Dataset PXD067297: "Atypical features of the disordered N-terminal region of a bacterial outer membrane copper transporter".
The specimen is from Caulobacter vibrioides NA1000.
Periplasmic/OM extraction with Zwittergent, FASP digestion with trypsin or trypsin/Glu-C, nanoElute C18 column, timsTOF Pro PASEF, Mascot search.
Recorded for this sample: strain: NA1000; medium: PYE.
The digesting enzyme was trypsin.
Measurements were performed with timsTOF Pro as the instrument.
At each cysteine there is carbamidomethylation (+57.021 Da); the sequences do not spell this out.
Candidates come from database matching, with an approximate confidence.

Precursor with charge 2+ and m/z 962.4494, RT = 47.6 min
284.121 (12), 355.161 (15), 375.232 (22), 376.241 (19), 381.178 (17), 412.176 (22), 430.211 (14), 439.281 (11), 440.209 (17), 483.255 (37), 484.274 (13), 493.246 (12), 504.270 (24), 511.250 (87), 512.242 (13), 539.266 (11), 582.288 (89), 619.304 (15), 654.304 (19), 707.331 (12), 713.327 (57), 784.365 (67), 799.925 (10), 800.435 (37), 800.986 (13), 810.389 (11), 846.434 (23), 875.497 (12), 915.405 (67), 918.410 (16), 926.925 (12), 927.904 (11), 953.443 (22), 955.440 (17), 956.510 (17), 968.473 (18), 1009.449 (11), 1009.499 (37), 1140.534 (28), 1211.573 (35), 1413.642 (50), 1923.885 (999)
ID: APDAGVAMAMYNLDESIR
Confidence: secure
Other contenders: none
Chemical formula: C81H130N22O28S2; Bonds covered: 13 of 17; From protein: Isocitrate dehydrogenase [NADP] (CCNA_02607, A0A0H3C9I5); Organism: Caulobacter vibrioides; Measured neutral mass: 1922.884 Da; Order not fixed by the main ion series: P2-D3, N12-L13, S16-R18
Fragment ions:
* 284.121 = b3
* 355.161 = b4
* 375.232 = y3
* 412.176 = b5
* 483.255 = a6
* 493.246 = b6-H2O
* 504.270 = y4
* 511.250 = b6
* 582.288 = b7
* 619.304 = y5
* 707.331 = y12++
* 713.327 = b8
* 784.365 = b9
* 846.434 = y7
* 915.405 = b10
* 918.410 = y17-NH3++
* 926.925 = y17++
* 953.443 = precursor-H2O++
* 1009.499 = y8
* 1140.534 = y9
* 1211.573 = y10
* 1413.642 = y12
* 1923.885 = precursor